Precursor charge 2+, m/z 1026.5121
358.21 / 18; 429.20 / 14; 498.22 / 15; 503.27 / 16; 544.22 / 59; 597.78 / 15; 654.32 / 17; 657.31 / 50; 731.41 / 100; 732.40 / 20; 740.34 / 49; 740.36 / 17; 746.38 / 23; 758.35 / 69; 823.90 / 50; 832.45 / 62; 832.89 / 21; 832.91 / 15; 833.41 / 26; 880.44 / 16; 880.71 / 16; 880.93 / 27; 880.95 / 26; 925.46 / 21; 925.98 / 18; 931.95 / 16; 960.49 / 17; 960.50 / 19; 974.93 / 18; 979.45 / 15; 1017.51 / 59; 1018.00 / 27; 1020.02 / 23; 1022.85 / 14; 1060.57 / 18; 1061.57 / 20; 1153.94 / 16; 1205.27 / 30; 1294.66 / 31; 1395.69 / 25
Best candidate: IGEEDLTSFDLTPYLNPK - probable
Modified residues: none
Molecular formula: C93H142N20O32
Intensity explained: 55%
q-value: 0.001
Protein match: Uncharacterized protein (NEF87_001104, A0ABY6HQR5)
Precursor neutral mass: 2051.010 Da
Fragment assignments:
358.21 / 18 y3+; 429.20 / 14 b4+; 498.22 / 15 unknown; 503.27 / 16 unknown; 544.22 / 59 b5+; 597.78 / 15 unknown; 654.32 / 17 unknown; 657.31 / 50 b6+; 731.41 / 100 y6+; 732.40 / 20 unknown; 740.34 / 49 b7-H2O+; 740.36 / 17 unknown; 746.38 / 23 y13-NH3++; 758.35 / 69 b7+; 823.90 / 50 unknown; 832.45 / 62 y7+; 832.89 / 21 unknown; 832.91 / 15 unknown; 833.41 / 26 unknown; 880.44 / 16 unknown; 880.71 / 16 unknown; 880.93 / 27 unknown; 880.95 / 26 unknown; 925.46 / 21 unknown; 925.98 / 18 unknown; 931.95 / 16 unknown; 960.49 / 17 unknown; 960.50 / 19 unknown; 974.93 / 18 unknown; 979.45 / 15 unknown; 1017.51 / 59 parent-H2O++; 1018.00 / 27 parent-NH3++; 1020.02 / 23 unknown; 1022.85 / 14 unknown; 1060.57 / 18 y9+; 1061.57 / 20 y9+ 13C; 1153.94 / 16 unknown; 1205.27 / 30 unknown; 1294.66 / 31 y11+; 1395.69 / 25 y12+

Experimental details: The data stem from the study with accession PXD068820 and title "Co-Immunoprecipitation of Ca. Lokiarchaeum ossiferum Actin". Sample: Candidatus Lokiarchaeum ossiferum. The sample: material: formaldehyde-crosslinked cell lysate; treatment: anti-Lokiactin antibody pull-down; extract: immunoprecipitation, on-bead digest. Proteins were subjected to digestion with trypsin. The mass spectrometer was timsTOF HT.